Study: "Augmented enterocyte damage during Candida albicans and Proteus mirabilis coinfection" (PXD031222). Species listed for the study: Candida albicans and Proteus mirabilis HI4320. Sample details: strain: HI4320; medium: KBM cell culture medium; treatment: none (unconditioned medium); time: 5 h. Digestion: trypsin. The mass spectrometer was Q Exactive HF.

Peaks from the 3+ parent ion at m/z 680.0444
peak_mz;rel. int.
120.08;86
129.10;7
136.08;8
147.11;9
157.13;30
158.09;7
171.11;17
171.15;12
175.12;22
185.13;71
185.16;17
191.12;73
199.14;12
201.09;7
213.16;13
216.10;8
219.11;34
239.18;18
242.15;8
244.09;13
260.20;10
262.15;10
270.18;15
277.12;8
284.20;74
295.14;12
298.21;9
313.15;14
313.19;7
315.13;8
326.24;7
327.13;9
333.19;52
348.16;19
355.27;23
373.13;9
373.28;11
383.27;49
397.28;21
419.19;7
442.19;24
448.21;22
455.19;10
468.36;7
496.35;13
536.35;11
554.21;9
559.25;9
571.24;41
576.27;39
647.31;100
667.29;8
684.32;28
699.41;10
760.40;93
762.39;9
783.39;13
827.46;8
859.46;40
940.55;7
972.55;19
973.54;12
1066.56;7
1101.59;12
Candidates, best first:
- LAVVIPTNEELVIAQDASR	secure
Formula: C89H152N24O30 | Precursor mass error: +0.4 ppm | Intensity explained: 69% | Cleavages seen: 14 of 18 | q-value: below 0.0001 | Protein's organism: Proteus mirabilis | Order not shown by the fragments: L1-A2, P6-E9
Labelled peaks: 157.13 is a2, 158.09 is y1-NH3, 171.11 is internal AV, 171.15 is internal VV-CO, 175.12 is y1, 185.13 is b2, 185.16 is internal VI-CO, 199.14 is internal VV, 213.16 is internal VI, 216.10 is y4-NH3^2, 244.09 is internal NE, 262.15 is y2, 270.18 is internal AVV, 284.20 is b3, 295.14 is internal PTN-H2O, 313.15 is internal PTN, 313.19 is internal IAQ, 315.13 is internal AQD, 326.24 is internal LVI, 333.19 is y3, 355.27 is a4, 373.13 is internal NEE, 383.27 is b4, 397.28 is internal LVIA, 442.19 is internal PTNE, 448.21 is y4, 468.36 is a5, 496.35 is b5, 559.25 is y5-NH3, 571.24 is internal PTNEE, 576.27 is y5, 647.31 is y6, 684.32 is internal PTNEEL, 760.40 is y7, 859.46 is y8, 972.55 is y9, 1101.59 is y10